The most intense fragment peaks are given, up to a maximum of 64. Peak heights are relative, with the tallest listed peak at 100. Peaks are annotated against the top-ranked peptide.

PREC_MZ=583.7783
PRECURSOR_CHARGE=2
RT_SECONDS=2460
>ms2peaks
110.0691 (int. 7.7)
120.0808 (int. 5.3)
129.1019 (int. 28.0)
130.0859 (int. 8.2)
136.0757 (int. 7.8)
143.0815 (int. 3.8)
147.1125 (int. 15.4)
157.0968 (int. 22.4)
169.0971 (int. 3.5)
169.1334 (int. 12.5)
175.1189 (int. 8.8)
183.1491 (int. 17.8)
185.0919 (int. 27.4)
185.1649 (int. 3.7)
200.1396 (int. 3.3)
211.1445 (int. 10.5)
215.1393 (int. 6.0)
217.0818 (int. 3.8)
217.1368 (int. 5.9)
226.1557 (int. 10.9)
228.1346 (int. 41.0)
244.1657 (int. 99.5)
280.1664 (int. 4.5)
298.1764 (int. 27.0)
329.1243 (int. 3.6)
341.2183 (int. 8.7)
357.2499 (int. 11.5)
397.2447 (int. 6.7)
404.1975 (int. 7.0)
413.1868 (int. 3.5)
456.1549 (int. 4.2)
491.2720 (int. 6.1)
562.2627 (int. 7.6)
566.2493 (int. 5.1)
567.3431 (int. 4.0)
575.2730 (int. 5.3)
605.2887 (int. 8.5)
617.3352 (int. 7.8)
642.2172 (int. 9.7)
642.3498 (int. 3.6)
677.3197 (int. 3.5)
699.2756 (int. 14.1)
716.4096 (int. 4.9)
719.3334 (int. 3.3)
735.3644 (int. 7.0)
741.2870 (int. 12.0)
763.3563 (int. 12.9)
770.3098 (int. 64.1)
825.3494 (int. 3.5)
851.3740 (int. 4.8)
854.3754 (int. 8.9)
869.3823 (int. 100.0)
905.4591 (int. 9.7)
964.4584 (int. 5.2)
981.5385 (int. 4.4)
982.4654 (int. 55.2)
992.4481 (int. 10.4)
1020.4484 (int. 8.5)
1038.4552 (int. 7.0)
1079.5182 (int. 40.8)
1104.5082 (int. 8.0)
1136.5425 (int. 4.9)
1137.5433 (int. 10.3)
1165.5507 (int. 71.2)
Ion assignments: y1 = 147.1125, y3 = 404.1975, y5 = 562.2627, y6 = 699.2756, y7 = 770.3098, y8 = 869.3823, y9 = 982.4654, y10 = 1079.5182, b2 = 185.0919, b3 = 298.1764, b4 = 397.2447, b6 = 605.2887, b8 = 763.3563, b10 = 1020.4484, y1-H2O = 129.1019, y1-NH3 = 130.0859, y8-H2O = 851.3740, y9-H2O = 964.4584, b3-H2O = 280.1664, a2 = 157.0968, a8 = 735.3644, a10 = 992.4481, precursor-NH3++ = 575.2730, int(PI-CO) = 183.1491, int(PI) = 211.1445
Top hit: SPIVADGTPC(+57.02)K with a sodium ion in place of a proton (+21.982 Da) (unlocalised)
Posterior probability: 85%
Other candidates: SPIVADGTC(+57.02)PK + a sodium ion in place of a proton (+21.982 Da) (site open), probability 5%

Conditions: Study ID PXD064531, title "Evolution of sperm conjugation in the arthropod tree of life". Conditions of this sample: organism: Cuerna striata; material: spermatostyles (pooled from several males); extract: SDS-PAGE gel slice, in-gel tryptic digest; fraction: gel slice 2. The protein sample was treated with trypsin for digestion. MS/MS acquired on Orbitrap Fusion Lumos.